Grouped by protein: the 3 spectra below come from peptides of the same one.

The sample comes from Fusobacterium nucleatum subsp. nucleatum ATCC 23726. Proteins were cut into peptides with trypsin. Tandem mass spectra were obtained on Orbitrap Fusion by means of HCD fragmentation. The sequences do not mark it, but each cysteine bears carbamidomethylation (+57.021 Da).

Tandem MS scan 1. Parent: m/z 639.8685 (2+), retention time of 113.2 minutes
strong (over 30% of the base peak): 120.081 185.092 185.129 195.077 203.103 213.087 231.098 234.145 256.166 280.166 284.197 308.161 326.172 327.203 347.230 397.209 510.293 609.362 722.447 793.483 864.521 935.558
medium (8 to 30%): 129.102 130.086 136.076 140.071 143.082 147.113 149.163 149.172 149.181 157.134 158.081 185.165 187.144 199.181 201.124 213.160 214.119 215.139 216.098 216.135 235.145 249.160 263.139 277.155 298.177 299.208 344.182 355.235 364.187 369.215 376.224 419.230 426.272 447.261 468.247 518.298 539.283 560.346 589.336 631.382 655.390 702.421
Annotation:
147.113 → y1
234.145 → y2
347.230 → y3
510.293 → y4
609.362 → y5
722.447 → y6
793.483 → y7
864.521 → y8
935.558 → y9
231.098 → b2
344.182 → b3
129.102 → y1-H2O
130.086 → y1-NH3
216.135 → y2-H2O
213.087 → b2-H2O
326.172 → b3-H2O
397.209 → b4-H2O
468.247 → b5-H2O
539.283 → b6-H2O
203.103 → a2
143.082 → internal AA
157.134 → internal LA-CO
185.129 → internal LA
185.165 → internal LV-CO
187.144 → internal TL-CO
201.124 → internal LS
213.160 → internal LV
214.119 → internal AAA
215.139 → internal TL
235.145 → internal VY-CO
249.160 → internal YL-CO
256.166 → internal LAA
263.139 → internal VY
277.155 → internal YL
284.197 → internal ALV
327.203 → internal LAAA
355.235 → internal AALV
364.187 → internal YLS
376.224 → internal LVY
447.261 → internal ALVY
136.076 → immonium Y
Best hit: ETLAAALVYLSK
Chance of being right: 0.99

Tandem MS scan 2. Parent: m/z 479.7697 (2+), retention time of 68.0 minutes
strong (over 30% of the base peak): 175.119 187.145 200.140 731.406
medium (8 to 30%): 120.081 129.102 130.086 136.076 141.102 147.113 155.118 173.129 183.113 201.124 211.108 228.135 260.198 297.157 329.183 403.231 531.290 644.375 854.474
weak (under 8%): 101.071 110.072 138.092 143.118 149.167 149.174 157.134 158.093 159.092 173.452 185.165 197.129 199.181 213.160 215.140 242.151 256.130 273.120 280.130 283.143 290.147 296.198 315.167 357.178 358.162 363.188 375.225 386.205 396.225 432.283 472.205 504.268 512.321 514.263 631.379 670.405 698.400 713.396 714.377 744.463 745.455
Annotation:
175.119 → y1
290.147 → y2
403.231 → y3
531.290 → y4
644.375 → y5
731.406 → y6
228.135 → b2
315.167 → b3
158.093 → y1-NH3
273.120 → y2-NH3
386.205 → y3-NH3
514.263 → y4-NH3
713.396 → y6-H2O
714.377 → y6-NH3
211.108 → b2-NH3
297.157 → b3-H2O
200.140 → a2
173.129 → internal LS-CO
183.113 → internal LS-H2O
201.124 → internal LS
242.151 → internal IQ
329.183 → internal SIQ
357.178 → internal QLD
101.071 → immonium Q
Best hit: NLSIQLDR
Chance of being right: 0.99

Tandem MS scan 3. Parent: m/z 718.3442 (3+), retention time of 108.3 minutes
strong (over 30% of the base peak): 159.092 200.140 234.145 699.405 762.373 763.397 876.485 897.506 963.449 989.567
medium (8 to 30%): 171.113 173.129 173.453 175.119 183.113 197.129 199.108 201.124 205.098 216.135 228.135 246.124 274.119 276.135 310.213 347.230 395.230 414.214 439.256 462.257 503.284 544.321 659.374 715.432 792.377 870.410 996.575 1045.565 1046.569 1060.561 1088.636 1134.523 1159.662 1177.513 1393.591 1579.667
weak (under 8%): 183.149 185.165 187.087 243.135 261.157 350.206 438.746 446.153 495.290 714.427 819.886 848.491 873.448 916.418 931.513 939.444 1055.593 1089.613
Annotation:
234.145 → y2
347.230 → y3
462.257 → y4
792.377 → y7
939.444 → y8
762.373 → y13 2+
819.886 → y14 2+
870.410 → y15 2+
963.449 → y16 2+
228.135 → b2
414.214 → b3
216.135 → y2-H2O
200.140 → a2
446.153 → internal SNED
159.092 → immonium W
Best hit: NLWTDIRDEAFSNEDLSK
Chance of being right: 0.99
Another precursor seems to contribute: KISEASFIIVAVPTPVLENK/3 at m/z 719.08, with y2 261.157, y4 503.284, y6 699.405, b7 763.397, b8 876.485, y8 897.506, b9 989.567, y9 996.575, b10 1088.636

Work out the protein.
Uncharacterized protein (HMPREF0397_0737, D5RC02).

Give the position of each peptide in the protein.
ETLAAALVYLSK (174-185), NLWTDIRDEAFSNEDLSK (232-249), NLSIQLDR (550-557).

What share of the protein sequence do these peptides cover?
They account for 38 of the protein's 593 residues (6%).